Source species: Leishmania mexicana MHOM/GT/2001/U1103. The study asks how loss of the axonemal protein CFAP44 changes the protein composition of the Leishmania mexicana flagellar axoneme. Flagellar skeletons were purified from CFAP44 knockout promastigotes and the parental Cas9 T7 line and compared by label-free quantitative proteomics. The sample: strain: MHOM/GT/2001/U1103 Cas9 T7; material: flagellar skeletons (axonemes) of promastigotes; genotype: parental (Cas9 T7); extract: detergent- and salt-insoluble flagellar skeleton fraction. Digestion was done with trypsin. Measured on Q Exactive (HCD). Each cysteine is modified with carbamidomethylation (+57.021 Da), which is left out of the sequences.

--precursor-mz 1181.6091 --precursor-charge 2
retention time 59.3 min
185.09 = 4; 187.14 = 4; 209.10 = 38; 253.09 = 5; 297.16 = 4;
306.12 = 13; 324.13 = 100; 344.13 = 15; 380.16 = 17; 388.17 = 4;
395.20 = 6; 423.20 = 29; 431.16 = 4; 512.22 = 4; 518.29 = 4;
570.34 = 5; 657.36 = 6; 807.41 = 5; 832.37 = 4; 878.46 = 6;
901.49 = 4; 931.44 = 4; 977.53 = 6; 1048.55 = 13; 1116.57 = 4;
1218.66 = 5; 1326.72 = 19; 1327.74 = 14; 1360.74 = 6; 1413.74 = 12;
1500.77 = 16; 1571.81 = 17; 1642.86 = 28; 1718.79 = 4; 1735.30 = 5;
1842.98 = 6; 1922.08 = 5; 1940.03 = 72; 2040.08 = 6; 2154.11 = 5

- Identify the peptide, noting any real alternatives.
  AHDVPSIAASSPLNTMLSPAQVR (very high)

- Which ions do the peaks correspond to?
  y5: 570.34
y6: 657.36
y8: 901.49
y10: 1116.57
y12: 1326.72
y13: 1413.74
y14: 1500.77
y15: 1571.81
y16: 1642.86
y18: 1842.98
y19: 1940.03
y21: 2154.11
b2: 209.10
b3: 324.13
b4: 423.20
b3-18: 306.12
a4: 395.20
internal PS: 185.09
internal HD: 253.09
internal PAQ: 297.16

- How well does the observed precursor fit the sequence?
  Computed m/z 1181.6128, giving -3.1 ppm error.

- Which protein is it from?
  DM10 domain-containing protein (LMXM_27_0870, E9AYY9), residues 220 to 242.

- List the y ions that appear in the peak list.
  y5, y6, y8, y10, y12, y13, y14, y15, y16, y18, y19 and y21.